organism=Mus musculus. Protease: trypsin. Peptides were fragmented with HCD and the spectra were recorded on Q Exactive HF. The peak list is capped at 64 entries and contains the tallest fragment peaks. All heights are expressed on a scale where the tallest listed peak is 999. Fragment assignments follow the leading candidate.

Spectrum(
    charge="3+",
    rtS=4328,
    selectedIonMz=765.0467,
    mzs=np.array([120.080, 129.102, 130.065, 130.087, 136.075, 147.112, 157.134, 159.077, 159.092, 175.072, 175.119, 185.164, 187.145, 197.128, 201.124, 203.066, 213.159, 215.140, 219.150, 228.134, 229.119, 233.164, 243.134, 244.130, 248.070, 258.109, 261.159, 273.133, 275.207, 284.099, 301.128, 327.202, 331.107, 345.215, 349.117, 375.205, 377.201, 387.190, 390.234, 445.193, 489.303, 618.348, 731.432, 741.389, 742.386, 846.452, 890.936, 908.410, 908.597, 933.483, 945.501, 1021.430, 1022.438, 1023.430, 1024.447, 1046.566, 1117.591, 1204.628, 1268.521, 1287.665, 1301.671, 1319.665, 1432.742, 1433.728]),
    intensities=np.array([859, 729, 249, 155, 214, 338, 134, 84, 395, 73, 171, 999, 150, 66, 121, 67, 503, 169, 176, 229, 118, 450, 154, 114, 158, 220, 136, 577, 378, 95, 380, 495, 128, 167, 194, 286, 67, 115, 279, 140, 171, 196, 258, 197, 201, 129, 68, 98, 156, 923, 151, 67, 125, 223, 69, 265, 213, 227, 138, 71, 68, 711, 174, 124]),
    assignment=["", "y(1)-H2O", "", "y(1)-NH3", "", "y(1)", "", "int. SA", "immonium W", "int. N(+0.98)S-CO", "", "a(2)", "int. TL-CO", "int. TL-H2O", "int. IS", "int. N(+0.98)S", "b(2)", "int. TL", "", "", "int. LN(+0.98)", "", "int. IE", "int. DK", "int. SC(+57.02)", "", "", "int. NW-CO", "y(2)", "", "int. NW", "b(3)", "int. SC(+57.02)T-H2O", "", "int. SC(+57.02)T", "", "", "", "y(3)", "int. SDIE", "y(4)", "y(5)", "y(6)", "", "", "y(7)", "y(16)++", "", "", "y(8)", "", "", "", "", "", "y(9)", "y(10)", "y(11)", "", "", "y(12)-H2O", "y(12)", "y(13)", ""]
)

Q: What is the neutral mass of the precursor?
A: From (m/z − 1.00728) × 3 we get 2292.118 Da.

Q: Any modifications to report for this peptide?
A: Yes, record carbamidomethylation on C6 and deamidation on N9.

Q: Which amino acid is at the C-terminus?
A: That is lysine (K).

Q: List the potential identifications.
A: LVNWSC(+57.02)TLN(+0.98)SAISDIEVDKK [99%]

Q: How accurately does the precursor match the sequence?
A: -5.4 ppm, based on a calculated m/z of 765.0509.